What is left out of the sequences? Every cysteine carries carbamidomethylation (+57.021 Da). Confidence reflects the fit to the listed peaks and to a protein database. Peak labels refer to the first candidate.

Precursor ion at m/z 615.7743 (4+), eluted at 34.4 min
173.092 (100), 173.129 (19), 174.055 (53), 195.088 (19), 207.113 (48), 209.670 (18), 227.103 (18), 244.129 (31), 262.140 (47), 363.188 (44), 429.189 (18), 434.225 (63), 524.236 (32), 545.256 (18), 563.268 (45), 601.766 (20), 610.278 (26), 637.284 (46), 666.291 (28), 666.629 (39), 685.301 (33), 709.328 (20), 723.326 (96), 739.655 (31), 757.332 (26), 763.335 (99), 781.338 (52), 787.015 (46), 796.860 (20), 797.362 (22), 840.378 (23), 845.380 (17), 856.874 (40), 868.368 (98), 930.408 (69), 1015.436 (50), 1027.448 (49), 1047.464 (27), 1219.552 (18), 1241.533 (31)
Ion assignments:
- y2, 262.140
- y3, 363.188
- y4, 434.225
- y5, 563.268
- y6, 781.338
- y7, 868.368
- y8, 1015.436
- y10, 1241.533
- y14^2+, 856.874
- y15^2+, 930.408
- y16^3+, 666.291
- y17^2+, 1027.448
- y17^3+, 685.301
- y18^3+, 739.655
- y19^3+, 763.335
- y20^3+, 787.015
- b2, 173.092
- b3, 244.129
- b11, 1219.552
- b11^2+, 610.278
- b13^2+, 723.326
- b14^2+, 796.860
- b15^2+, 840.378
- y5-H2O, 545.256
- b11-NH3^2+, 601.766
- int GH, 195.088
- int EP, 227.103
- int AYGH, 429.189
- y16^3+ 13C, 666.629
- b14^2+ 13C, 797.362
Interpretation: TAAYGHFGREEPEFSW[Dioxidation]EATDK
Posterior probability: 0.90
Formula: C109H150N28O38; Explained intensity: 81%; Cleavages seen: 15 of 20; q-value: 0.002; Organism: Cupriavidus necator

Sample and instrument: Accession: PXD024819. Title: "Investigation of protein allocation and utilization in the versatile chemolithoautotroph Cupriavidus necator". Sample source (organism): Cupriavidus necator H16. The sample: strain: H16 (DSM 428); genome: GCA_000009285.2; material: whole cells; setting: chemostat steady state; medium: minimal medium, ammonium limitation (fructose carbon source); dilution rate: 0.25 per hour. Digestion of the proteins employed trypsin. The spectra come from Q Exactive HF, and fragmentation was by HCD.